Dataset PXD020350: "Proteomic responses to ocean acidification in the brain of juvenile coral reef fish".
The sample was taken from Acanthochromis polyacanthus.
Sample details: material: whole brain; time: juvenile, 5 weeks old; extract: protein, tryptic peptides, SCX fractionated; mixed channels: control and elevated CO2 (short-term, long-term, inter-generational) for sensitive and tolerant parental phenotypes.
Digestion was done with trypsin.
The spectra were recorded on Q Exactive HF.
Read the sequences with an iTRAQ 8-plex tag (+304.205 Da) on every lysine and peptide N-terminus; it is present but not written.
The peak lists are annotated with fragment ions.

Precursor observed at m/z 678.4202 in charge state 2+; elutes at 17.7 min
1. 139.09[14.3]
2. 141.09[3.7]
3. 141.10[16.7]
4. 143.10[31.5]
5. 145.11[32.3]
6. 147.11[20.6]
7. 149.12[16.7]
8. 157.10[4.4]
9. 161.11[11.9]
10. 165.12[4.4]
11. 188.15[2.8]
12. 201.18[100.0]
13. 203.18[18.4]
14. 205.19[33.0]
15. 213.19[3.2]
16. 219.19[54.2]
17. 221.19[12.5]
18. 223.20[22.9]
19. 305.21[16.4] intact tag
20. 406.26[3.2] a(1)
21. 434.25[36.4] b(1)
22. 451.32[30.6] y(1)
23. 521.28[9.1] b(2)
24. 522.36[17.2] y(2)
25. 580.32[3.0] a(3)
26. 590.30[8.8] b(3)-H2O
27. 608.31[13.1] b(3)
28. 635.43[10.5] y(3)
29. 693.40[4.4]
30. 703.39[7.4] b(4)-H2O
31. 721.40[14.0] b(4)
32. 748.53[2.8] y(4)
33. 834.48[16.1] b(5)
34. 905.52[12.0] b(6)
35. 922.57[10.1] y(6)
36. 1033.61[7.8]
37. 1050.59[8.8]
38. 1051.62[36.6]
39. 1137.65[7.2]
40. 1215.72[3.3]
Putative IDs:
  ESSILAK	0.99
PTMs: only the fixed ones; Molecular formula: C46[13C]14H106N14[15N]2O18; Matched intensity: 31%; Bonds covered: 6 of 6; Precursor neutral mass: 1354.826 Da